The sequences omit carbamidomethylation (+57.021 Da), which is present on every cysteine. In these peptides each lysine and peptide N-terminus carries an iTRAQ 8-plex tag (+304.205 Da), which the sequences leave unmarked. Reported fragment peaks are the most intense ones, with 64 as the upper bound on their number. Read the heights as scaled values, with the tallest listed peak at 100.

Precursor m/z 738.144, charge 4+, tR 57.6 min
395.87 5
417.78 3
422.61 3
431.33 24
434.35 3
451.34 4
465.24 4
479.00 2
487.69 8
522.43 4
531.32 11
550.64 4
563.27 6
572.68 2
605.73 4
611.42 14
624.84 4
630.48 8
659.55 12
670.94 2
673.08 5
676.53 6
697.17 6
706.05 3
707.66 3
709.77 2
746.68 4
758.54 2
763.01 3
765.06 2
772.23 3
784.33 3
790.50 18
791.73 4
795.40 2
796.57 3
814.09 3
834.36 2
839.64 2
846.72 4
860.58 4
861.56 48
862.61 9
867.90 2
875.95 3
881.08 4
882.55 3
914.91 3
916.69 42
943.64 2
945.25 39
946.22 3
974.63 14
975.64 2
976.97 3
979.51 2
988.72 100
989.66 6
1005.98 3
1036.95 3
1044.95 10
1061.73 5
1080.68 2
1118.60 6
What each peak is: 451.34 [y_1+ +K] | 916.69 [y_12++] | 611.42 [y_12+++] | 945.25 [y_13++ +G] | 630.48 [y_13+++] | 988.72 [y_14++ +S] | 659.55 [y_14+++] | 1044.95 [y_15++ +I] | 1080.68 [y_16++ +A] | 563.27 [b_2+ +EE] | 676.53 [b_3+ +L] | 790.50 [b_4+ +N] | 861.56 [b_5+ +A] | 431.33 [b_5++] | 974.63 [b_6+ +I] | 1061.73 [b_7+ +S] | 531.32 [b_7++] | 1118.60 [b_8+ +G] | 862.61 [b_5+ isotope] | 975.64 [b_6+ isotope]
First choice: EELNAISGPNEFAEFYNRLK
Confidence: 0.99
Elemental formula: C119[13C]14H205N33[15N]2O40
Matched intensity: 72%
Bond coverage: 8 of 19
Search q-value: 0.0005
Observed mass: 2948.547 Da
Order not fixed by the main ion series: E1-E2, P9-L19

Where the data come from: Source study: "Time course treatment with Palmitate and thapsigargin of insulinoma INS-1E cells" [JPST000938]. The sample comes from Rattus rattus. Sample details: material: INS-1E insulinoma cells; strain: INS-1E. Proteolysis was carried out with trypsin. Measured on LTQ Orbitrap Velos (CID). Expect fragment mass errors of up to 0.5 m/z.